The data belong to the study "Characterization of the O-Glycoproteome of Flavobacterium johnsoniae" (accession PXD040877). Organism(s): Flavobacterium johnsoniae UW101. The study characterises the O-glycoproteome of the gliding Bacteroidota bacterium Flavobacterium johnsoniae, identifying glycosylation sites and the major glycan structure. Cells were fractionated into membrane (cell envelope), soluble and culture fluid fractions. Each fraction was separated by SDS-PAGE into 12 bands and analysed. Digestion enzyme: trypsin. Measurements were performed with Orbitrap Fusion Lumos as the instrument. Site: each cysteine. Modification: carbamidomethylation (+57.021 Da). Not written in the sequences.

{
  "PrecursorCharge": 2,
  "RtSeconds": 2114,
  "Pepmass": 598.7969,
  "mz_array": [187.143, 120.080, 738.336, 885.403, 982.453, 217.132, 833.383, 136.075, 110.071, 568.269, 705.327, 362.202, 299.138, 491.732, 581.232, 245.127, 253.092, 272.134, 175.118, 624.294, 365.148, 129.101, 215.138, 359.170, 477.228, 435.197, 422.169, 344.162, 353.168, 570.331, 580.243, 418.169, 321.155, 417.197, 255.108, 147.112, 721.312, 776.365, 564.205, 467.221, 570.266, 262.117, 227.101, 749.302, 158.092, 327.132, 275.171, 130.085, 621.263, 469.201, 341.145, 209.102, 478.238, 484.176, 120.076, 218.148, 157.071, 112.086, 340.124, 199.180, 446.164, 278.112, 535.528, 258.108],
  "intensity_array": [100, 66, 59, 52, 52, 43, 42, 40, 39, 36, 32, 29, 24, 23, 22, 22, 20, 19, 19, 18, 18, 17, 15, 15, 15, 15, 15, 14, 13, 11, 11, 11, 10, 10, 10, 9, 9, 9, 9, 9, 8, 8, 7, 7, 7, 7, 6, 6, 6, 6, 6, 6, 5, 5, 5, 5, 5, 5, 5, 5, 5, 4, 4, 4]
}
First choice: TLPFNFDSGAK
Confidence: 99%
Mass error: -6.8 ppm
Explained intensity: 51%
Protein's organism: Flavobacterium johnsoniae
Observed mass: 1195.579 Da
Order not fixed by the main ion series: T1-L2
Matched peaks: a2 = 187.143, immonium F = 120.080, y7 = 738.336, y8 = 885.403, y9 = 982.453, int PF-CO = 217.132, y4 = 362.202, y9^2 = 491.732, int PF = 245.127, y6 = 624.294, y1-H2O = 129.101, b2 = 215.138, int PFN = 359.170, y5 = 477.228, y1 = 147.112, y7-NH3 = 721.312, int FN = 262.117, y3 = 275.171, y1-NH3 = 130.085, int PFNFD = 621.263, y2 = 218.148